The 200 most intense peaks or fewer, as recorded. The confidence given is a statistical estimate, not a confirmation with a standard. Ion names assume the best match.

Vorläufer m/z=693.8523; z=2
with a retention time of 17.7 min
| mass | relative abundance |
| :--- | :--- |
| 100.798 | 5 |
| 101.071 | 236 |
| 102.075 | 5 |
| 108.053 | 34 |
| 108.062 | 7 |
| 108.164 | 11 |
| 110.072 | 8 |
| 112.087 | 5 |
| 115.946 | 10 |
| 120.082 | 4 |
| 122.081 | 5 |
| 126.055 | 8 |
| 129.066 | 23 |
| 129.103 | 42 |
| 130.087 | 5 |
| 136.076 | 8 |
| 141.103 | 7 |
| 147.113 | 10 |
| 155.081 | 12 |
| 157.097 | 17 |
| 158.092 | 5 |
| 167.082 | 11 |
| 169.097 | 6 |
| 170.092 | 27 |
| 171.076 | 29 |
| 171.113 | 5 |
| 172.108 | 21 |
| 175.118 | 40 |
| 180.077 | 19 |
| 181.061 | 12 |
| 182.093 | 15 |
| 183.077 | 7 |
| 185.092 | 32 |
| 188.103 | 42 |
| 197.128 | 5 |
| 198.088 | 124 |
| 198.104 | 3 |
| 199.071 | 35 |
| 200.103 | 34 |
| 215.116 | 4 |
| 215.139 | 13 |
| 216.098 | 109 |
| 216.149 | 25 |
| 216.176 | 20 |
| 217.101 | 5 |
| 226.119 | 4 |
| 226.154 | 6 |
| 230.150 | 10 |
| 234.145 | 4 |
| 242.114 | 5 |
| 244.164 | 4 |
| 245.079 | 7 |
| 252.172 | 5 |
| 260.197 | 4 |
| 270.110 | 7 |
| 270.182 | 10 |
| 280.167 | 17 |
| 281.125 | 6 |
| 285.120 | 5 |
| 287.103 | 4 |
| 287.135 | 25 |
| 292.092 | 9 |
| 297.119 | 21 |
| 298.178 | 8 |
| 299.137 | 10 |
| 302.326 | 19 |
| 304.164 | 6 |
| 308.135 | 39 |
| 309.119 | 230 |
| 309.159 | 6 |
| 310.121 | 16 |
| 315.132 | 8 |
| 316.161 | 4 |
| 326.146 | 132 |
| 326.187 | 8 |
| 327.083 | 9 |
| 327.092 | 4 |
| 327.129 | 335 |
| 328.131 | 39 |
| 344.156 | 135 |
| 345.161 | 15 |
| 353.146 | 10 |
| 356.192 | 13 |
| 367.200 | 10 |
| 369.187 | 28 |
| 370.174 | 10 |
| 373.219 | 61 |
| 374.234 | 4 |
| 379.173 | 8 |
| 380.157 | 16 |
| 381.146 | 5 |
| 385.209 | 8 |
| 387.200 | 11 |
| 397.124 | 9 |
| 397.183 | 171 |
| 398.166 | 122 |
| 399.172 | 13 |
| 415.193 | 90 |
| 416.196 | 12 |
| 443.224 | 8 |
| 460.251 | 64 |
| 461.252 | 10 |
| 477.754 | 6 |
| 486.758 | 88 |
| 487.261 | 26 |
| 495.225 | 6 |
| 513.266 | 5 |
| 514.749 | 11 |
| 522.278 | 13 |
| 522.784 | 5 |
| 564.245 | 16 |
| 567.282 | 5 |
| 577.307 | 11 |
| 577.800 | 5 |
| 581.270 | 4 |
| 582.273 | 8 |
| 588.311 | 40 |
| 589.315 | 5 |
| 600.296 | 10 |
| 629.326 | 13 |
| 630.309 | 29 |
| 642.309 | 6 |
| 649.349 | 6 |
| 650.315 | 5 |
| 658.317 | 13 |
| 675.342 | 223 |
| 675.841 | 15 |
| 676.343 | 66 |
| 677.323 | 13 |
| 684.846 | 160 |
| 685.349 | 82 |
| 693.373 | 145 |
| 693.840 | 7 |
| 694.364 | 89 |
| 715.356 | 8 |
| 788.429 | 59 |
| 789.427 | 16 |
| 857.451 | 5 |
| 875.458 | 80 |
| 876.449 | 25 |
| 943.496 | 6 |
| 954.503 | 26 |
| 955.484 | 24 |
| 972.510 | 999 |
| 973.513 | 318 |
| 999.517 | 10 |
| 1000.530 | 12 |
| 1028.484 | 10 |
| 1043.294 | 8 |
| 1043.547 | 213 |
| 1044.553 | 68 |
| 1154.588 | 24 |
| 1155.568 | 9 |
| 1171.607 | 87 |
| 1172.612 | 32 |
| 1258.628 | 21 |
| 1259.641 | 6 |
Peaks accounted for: 175.12 y1, 373.22 y3, 460.25 y4, 588.31 y5, 675.34 y6, 788.43 y7, 875.46 y8, 972.51 y9, 486.76 y9(2+), 1043.55 y10, 522.28 y10(2+), 1171.61 y11, 1258.63 y12, 216.10 b2, 344.16 b3, 415.19 b4, 158.09 y1-17, 356.19 y3-17, 443.22 y4-17, 658.32 y6-17, 857.45 y8-18, 954.50 y9-18, 955.48 y9-17, 477.75 y9-18(2+), 1154.59 y11-17, 577.31 y11-18(2+), 198.09 b2-18, 199.07 b2-17, 326.15 b3-18, 327.13 b3-17, 397.18 b4-18, 398.17 b4-17, 495.23 b5-17, 581.27 b6-18, 101.07 a1, 188.10 a2, 316.16 a3, 387.20 a4, 684.85 precursor-18(2+), 141.10 int(AP-28), 157.10 int(PS-28), 167.08 int(PS-18), 169.10 int(AP), 172.11 int(QA-28), 185.09 int(PS), 200.10 int(QA), 280.17 int(PSI-18), 287.14 int(SQA), 298.18 int(PSI), 385.21 int(PSIS), 513.27 int(PSISQ), 600.30 int(PSISQS), 112.09 immonium R-17, 102.08 a1 iso1, 217.10 b2 iso1, 328.13 b3-17 iso1, 345.16 b3 iso1, 399.17 b4-17 iso1, 416.20 b4 iso1, 461.25 y4 iso1, 487.26 y9(2+) iso1, 522.78 y10(2+) iso1, 589.32 y5 iso1, 676.34 y6 iso1, 685.35 precursor-18(2+) iso1, 789.43 y7 iso1, 973.51 y9 iso1, 1044.55 y10 iso1, 1172.61 y11 iso1, 1259.64 y12 iso1
Putative peptide: QSQAPSISQSPTR
Assignment confidence: 0.99
Formula: C56H95N19O22
Precursor mass error: +0.1 ppm
Residues whose order the peaks leave open: P11-T12

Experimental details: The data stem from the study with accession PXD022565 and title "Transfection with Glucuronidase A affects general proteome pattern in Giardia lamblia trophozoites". Organism(s): Giardia duodenalis assemblage B. Conditions of this sample: strain: WBC6; material: trophozoites; genotype: wild type (untransfected); medium: modified TYI-S-33. Proteolysis was carried out with trypsin. Setup: Q Exactive HF, HCD.